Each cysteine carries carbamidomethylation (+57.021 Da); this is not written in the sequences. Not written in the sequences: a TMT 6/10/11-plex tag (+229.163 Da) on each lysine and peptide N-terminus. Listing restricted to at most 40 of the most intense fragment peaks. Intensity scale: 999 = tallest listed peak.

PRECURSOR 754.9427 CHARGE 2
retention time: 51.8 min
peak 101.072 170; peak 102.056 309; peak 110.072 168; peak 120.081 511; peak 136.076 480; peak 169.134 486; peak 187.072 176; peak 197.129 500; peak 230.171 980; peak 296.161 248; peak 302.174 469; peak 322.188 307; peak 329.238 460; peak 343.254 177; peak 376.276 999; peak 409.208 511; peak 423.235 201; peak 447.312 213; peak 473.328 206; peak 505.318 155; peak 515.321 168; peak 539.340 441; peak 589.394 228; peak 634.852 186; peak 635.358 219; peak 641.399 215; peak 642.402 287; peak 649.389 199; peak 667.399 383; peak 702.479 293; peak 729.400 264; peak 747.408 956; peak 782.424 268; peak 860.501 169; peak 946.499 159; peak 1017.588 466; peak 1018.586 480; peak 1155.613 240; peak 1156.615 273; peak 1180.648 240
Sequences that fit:
- VWTMLMAAK: near certain, 99%
Mods: only the fixed ones; Chemical formula: C64[13C]8H119N13[15N]2O15S2; Theoretical neutral mass: 1507.8661 Da; Precursor mass error: +3.2 ppm; Cleavages seen: 6 of 8; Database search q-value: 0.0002; Precursor neutral mass: 1507.871 Da; Residues the ladder does not order: T3-M4, M6-A7
Marked peaks: {"376.276": "y1", "447.312": "y2", "649.389": "y4", "1180.648": "y8", "329.238": "b1", "515.321": "b2", "747.408": "b4", "860.501": "b5", "729.400": "b4-H2O", "230.171": "intact tag"}

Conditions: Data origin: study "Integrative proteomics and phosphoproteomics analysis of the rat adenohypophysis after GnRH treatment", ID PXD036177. Organism(s): Rattus norvegicus. The sample: material: adenohypophysis; multiplexed conditions: negative control and GnRH (gonadorelin) treated. Proteolytic enzyme: trypsin. Spectra were acquired by HCD fragmentation; the instrument was Q Exactive HF.